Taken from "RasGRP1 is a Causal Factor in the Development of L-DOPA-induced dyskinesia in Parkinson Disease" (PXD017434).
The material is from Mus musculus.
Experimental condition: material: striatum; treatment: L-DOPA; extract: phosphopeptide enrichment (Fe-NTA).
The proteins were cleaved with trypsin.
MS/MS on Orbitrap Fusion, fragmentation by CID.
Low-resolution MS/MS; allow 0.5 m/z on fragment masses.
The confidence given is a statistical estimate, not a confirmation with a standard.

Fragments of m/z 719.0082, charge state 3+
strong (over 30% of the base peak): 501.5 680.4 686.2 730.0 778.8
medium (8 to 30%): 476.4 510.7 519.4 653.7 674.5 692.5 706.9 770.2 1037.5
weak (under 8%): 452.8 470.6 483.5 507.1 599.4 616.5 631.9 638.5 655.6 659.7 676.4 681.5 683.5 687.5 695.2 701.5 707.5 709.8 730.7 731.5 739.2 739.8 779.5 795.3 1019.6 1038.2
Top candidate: [+229.1629]-TST[+79.9663]PVRS[+79.9663]PGGSTMMK[+229.1629]
How sure: low
Runners-up: [+229.1629]-TS[+79.9663]TPVRS[+79.9663]PGGSTMMK[+229.1629], very low; [+229.1629]-T[+79.9663]STPVRS[+79.9663]PGGSTMMK[+229.1629], very low
Protein's organism: Mus musculus
Assigned peaks under the best match: 686.2: precursor-H3PO4+++; 730.0: y12-H3PO4++ or y11++; 778.8: y12++; 1037.5: y8; 476.4: b6++; 770.2: y12-H2O++; 519.4: y8++; 659.7: b11-H3PO4++; 616.5: b10-H3PO4++; 795.3: b5; 631.9: y10-H3PO4++; 638.5: y3